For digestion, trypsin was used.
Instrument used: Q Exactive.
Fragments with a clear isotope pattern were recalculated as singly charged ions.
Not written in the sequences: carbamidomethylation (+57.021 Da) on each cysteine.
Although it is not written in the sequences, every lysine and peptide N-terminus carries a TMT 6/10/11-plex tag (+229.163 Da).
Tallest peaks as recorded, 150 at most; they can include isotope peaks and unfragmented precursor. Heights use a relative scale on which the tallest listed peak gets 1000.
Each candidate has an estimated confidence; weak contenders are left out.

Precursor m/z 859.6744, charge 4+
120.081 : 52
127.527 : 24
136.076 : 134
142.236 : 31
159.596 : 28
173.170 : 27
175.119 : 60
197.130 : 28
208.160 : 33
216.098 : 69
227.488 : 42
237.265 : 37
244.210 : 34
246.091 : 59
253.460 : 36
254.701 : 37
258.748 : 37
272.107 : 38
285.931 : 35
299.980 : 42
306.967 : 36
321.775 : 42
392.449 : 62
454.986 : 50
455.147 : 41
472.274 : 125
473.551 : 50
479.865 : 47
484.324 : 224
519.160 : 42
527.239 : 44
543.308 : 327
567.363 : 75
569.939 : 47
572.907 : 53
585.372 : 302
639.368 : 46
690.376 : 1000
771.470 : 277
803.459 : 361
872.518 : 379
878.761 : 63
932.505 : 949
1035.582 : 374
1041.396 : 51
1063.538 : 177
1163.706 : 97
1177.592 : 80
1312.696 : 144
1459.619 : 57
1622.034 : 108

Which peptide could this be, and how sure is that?
1. NQAFIEMNTEEAANTMVNYYTSVTPVLR [firm, 99%]

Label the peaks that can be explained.
175.119 y1, 484.324 y4, 585.372 y5, 771.470 y7, 872.518 y8, 1035.582 y9, 1312.696 y11, 472.274 b2, 543.308 b3, 690.376 b4, 803.459 b5, 932.505 b6, 1063.538 b7, 1177.592 b8, 567.363 y5-H2O, 197.130 int. PV, 216.098 int. NT, 246.091 int. MN, 120.081 Imm-F, 136.076 Imm-Y